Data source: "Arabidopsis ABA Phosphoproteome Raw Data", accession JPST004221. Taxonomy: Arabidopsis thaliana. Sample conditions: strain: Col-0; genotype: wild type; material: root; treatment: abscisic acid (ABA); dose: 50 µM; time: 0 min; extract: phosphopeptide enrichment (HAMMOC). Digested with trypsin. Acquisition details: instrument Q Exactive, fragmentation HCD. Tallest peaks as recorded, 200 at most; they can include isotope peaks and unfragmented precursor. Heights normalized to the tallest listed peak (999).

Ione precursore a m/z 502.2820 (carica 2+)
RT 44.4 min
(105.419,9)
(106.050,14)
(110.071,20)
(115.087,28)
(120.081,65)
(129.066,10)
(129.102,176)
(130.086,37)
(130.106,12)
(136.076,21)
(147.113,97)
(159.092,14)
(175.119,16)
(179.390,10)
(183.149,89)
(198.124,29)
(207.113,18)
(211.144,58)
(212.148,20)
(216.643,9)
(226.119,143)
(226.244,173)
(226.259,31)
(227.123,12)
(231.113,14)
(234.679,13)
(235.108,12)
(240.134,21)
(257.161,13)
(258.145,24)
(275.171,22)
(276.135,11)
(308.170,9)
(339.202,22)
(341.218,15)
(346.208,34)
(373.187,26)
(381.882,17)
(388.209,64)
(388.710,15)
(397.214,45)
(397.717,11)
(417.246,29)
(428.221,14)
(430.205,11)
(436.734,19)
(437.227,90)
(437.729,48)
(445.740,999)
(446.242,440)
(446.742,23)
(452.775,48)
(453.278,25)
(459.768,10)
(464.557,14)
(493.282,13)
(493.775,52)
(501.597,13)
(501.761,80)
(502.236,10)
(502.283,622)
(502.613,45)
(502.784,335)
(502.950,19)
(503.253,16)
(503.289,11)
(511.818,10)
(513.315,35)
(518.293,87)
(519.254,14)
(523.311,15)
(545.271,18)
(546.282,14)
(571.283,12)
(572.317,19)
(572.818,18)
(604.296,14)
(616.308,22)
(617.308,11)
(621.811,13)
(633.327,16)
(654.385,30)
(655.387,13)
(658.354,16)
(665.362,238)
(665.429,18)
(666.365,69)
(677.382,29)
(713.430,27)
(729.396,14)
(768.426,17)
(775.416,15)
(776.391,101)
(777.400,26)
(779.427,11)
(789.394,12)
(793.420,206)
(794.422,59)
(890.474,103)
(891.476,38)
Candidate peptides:
#1 LPQFTAAQK: firm, 99%
PTMs: none; Elemental formula: C46H74N12O13; Calculated monoisotopic mass: 1002.5498 Da; Error: -0.4 ppm; Matched intensity: 80%; Bond coverage: 8 of 8; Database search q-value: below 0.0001; Order not fixed by the main ion series: none
What each peak is:
445.74: y8(2+)
502.28: precursor(2+)
446.24: y8(2+)+i
502.78: precursor(2+)+i
665.36: y6
793.42: y7
129.10: y1-H2O
226.12: int(PQ)
890.47: y8
776.39: y7-NH3
147.11: y1
437.23: y8-NH3(2+)
183.15: a2
518.29: y5
666.37: y6+i
120.08: imm(F)
388.21: y7-H2O(2+)
794.42: y7+i
211.14: b2
437.73: y8-NH3(2+)+i
397.21: y7(2+)
891.48: y8+i
130.09: y1-NH3
346.21: y3
198.12: int(PQ-CO)
417.25: y4
373.19: int(PQF)
777.40: y7-NH3+i
258.15: y2-NH3
446.74: y8(2+)+2i
616.31: int(PQFTAA)
275.17: y2
339.20: b3
212.15: b2+i
436.73: y8-H2O(2+)
545.27: int(PQFTA)
658.35: b6
775.42: y7-H2O
388.71: y7-H2O(2+)+i
729.40: b7
493.28: precursor-H2O(2+)
257.16: y2-H2O
130.11: y1-H2O+i
227.12: int(PQ)+i
397.72: y7(2+)+i
503.29: precursor(2+)+2i
276.14: int(QF)
617.31: int(PQFTAA)+i